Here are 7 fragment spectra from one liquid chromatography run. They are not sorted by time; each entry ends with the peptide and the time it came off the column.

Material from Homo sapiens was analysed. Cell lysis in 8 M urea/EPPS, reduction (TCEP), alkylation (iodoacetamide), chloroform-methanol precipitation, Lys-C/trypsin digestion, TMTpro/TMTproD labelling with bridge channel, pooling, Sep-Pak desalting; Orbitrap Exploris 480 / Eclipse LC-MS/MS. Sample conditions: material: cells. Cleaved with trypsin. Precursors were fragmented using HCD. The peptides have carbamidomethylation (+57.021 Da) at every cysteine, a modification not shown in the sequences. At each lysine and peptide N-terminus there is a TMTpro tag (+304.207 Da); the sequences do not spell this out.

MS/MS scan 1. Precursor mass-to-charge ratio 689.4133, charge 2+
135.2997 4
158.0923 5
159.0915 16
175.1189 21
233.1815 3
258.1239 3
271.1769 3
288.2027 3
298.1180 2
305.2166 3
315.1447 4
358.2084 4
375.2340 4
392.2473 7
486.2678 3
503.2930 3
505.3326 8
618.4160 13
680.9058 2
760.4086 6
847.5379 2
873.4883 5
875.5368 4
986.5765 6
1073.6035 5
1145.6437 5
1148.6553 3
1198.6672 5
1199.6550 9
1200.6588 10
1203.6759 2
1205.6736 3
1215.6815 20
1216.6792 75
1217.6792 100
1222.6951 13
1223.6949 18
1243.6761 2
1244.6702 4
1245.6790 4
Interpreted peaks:
158.0923: y1-NH3
159.0915: imm. W
175.1189: y1
271.1769: y2-NH3
288.2027: y2
305.2166: tag ion
358.2084: y3-NH3
375.2340: y3
392.2473: b1
486.2678: y4-NH3
503.2930: y4
505.3326: b2
618.4160: b3
680.9058: precursor-NH3²⁺
760.4086: y6
847.5379: a5
873.4883: y7
875.5368: b5
986.5765: y8
1073.6035: b7-NH3
Match: SLLAWQSLR 99%
Elution time: 66.9 minutes

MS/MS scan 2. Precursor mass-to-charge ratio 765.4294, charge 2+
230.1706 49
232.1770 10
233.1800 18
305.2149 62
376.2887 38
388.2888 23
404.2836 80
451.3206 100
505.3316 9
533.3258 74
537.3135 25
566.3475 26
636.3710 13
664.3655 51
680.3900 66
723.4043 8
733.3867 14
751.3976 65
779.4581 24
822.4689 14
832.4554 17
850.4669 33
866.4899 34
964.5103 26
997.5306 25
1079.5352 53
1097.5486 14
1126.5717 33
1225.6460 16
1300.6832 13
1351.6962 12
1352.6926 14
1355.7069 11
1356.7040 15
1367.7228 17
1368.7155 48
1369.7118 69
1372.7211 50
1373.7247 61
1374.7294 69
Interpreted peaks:
305.2149: tag ion
376.2887: a1
404.2836: b1
451.3206: y1
505.3316: a2
533.3258: b2
566.3475: y2
636.3710: a3
664.3655: b3
680.3900: y3
723.4043: a4
733.3867: b4-H2O
751.3976: b4
779.4581: y4
822.4689: a5
832.4554: b5-H2O
850.4669: b5
866.4899: y5
964.5103: b6
997.5306: y6
1079.5352: b7
1126.5717: y7
Match: VEMSVNDK 99%
Elution time: 33.4 minutes

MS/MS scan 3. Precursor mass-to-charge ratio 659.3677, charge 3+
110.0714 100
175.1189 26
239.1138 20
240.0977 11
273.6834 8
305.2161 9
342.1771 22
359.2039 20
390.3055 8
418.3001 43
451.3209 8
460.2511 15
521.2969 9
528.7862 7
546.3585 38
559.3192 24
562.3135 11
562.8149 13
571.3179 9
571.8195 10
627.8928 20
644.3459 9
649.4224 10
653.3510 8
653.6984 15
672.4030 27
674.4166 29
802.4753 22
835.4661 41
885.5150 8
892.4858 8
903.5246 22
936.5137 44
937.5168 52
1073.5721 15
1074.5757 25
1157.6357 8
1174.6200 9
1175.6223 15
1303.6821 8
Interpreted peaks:
110.0714: imm. H
175.1189: y1
239.1138: internal TH
305.2161: tag ion
342.1771: y3-NH3
359.2039: y3
390.3055: a1
418.3001: b1
460.2511: y4
546.3585: b2
559.3192: y5
562.3135: b7-H2O²⁺
562.8149: b7-H2O²⁺ isotope
571.3179: b7²⁺
571.8195: b7²⁺ isotope
653.6984: precursor-NH3³⁺
672.4030: y6
674.4166: b3
802.4753: b4
835.4661: y7
885.5150: b5-H2O
892.4858: b13-H2O²⁺
903.5246: b5
936.5137: y8
937.5168: y8 isotope
1073.5721: y9
1174.6200: y10
Match: IQQQTHTYIVTPSR 99%
Elution time: 27.7 minutes

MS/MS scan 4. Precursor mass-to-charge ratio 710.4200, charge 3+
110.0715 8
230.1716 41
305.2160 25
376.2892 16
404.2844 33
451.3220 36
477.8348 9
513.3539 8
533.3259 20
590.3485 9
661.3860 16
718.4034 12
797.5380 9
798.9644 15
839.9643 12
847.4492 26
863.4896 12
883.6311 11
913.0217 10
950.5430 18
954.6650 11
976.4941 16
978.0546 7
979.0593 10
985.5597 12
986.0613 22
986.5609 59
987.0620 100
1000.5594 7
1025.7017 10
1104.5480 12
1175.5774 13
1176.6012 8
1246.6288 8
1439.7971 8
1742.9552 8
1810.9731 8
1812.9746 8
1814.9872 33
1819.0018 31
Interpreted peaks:
305.2160: tag ion
376.2892: a1
404.2844: b1
451.3220: y1
477.8348: y3²⁺
513.3539: y4²⁺
533.3259: b2
590.3485: b3
661.3860: b4
718.4034: b5
798.9644: y10²⁺
839.9643: b11²⁺
847.4492: b6
863.4896: y11²⁺
883.6311: y2
954.6650: y3
976.4941: b7
1025.7017: y4
1104.5480: b8
1175.5774: b9
1246.6288: b10
Match: VEGAGEEQAAKK 99%
Elution time: 21.0 minutes

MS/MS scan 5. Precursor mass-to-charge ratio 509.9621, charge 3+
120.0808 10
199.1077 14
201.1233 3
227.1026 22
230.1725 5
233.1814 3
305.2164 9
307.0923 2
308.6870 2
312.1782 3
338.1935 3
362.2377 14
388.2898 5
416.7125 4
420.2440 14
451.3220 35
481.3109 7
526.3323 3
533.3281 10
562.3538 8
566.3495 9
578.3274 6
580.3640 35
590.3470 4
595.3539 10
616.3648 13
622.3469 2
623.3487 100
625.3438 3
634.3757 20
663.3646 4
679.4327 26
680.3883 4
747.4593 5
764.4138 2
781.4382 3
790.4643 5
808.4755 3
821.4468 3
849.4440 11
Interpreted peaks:
120.0808: imm. F
199.1077: internal PE-CO
227.1026: internal PE
305.2164: tag ion
362.2377: b1
451.3220: y1
481.3109: a2
562.3538: y2-H2O
580.3640: y2
595.3539: a3
623.3487: b3
679.4327: y3
790.4643: y4-H2O
808.4755: y4
821.4468: a5
849.4440: b5
Match: GFNPEVEK 99%
Elution time: 37.5 minutes

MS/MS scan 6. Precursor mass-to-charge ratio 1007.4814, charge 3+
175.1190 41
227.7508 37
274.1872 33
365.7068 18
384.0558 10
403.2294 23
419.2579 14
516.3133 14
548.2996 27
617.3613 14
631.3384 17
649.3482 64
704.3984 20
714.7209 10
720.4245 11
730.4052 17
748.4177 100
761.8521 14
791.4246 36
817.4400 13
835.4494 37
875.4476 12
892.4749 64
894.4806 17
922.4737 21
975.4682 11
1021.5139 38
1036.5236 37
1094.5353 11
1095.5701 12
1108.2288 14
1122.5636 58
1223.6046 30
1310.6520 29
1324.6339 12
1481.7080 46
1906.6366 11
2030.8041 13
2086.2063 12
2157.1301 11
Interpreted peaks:
175.1190: y1
274.1872: y2
403.2294: y3
419.2579: b1
516.3133: y4
548.2996: b2
617.3613: y5
631.3384: b3-H2O
649.3482: b3
704.3984: y6
720.4245: a4
730.4052: b4-H2O
748.4177: b4
791.4246: y7
817.4400: b5-H2O
835.4494: b5
875.4476: y8-NH3
892.4749: y8
894.4806: a6
922.4737: b6
1021.5139: y9
1036.5236: b7
1122.5636: y10
1223.6046: y11
1310.6520: y12
1324.6339: b10
1481.7080: y14
Match: NETVSSNSSNNTGNSTTETSSTLEVR 99%
Elution time: 21.4 minutes

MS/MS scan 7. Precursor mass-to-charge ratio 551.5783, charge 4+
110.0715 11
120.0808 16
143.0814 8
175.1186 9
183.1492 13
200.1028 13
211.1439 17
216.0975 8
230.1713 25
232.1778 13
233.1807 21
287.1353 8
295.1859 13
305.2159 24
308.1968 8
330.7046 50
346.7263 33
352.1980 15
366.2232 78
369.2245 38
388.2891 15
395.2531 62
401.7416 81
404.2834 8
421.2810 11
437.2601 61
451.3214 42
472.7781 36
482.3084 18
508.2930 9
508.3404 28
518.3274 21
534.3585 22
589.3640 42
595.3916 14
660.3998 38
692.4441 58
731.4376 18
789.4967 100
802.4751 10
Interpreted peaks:
143.0814: internal AA
175.1186: y1
183.1492: internal IP-CO
200.1028: internal GAA
211.1439: internal IP
216.0975: internal ASG
287.1353: internal AASG
305.2159: tag ion
308.1968: internal IPP
346.7263: y6²⁺
352.1980: y3-NH3
369.2245: y3
395.2531: y7²⁺
421.2810: internal IPPL
482.3084: y4
518.3274: b3
589.3640: b4
595.3916: y5
660.3998: b5
692.4441: y6
731.4376: b6
789.4967: y7
802.4751: b7
Match: AAAAAAAAAASGAAIPPLIPPR 99%
Elution time: 83.9 minutes